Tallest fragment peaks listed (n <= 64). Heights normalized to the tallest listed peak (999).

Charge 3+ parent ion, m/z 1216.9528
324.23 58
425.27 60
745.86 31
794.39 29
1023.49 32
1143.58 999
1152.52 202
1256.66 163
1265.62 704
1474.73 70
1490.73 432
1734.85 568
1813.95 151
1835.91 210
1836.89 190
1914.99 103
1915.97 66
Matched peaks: 1143.58 is y11, 1256.66 is y12, 1474.73 is y14, 1734.85 is y16, 1835.91 is y17, 1023.49 is b9, 1152.52 is b10, 1265.62 is b11, 1490.73 is b13, 745.86 is b13++, 794.39 is b14++, 1813.95 is b16, 1914.99 is b17, 324.23 is int PLI, 425.27 is int PLIT
What it could be:
1) LLADC[Carbamidomethyl]EAHIELPQPLITPYSMLPMDVQGALANK 0.90
Molecular formula: C162H262N40O49S3; Calculated monoisotopic mass: 3647.8401 Da; Precursor mass error: -1.0 ppm; Bond coverage: 10 of 32; Protein match: Aldolase/synthase (PP_1791, Q88LY5); Taxon: Pseudomonas putida

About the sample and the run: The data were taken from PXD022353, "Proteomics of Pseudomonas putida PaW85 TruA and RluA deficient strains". The material is from Pseudomonas putida KT2440. Sample conditions: strain: PaW85 (KT2440 isogenic); material: whole cells; genotype: rluA deletion; medium: M9 glucose + casamino acids; time: mid-log phase. Digestion protease: trypsin. Mass spectrometer used: LTQ Orbitrap XL.